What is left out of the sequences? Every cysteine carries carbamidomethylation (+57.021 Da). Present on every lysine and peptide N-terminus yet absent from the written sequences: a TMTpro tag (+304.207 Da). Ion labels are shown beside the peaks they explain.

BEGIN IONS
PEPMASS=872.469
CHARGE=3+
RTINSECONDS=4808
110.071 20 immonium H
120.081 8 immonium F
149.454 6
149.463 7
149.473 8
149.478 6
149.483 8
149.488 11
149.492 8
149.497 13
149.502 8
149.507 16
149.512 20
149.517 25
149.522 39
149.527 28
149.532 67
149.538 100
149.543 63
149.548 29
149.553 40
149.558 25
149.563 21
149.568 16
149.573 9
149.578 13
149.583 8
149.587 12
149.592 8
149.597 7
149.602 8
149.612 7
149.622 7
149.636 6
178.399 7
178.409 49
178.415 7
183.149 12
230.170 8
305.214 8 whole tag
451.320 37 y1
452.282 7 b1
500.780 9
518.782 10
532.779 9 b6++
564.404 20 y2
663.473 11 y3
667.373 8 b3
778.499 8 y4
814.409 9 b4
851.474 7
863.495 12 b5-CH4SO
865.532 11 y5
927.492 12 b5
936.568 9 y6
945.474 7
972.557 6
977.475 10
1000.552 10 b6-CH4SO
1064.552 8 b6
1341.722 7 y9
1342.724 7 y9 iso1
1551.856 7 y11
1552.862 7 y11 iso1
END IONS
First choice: FSQM[Oxidation]LHPIFEEASDVIK
Chance of being right: 90%
Other candidates: none in contention
PTMs: oxidation on M4
Elemental formula: C107[13C]14H189N23[15N]4O34S
Explained intensity: 23%
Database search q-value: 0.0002
Residues the ladder does not order: S2-Q3, P7-I8, F9-E11

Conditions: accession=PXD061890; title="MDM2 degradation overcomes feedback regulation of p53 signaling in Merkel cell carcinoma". The sample was obtained from Homo sapiens. Peptides were generated by digestion with trypsin. The measurements used Orbitrap Fusion Lumos as the mass spectrometer and HCD for fragmentation.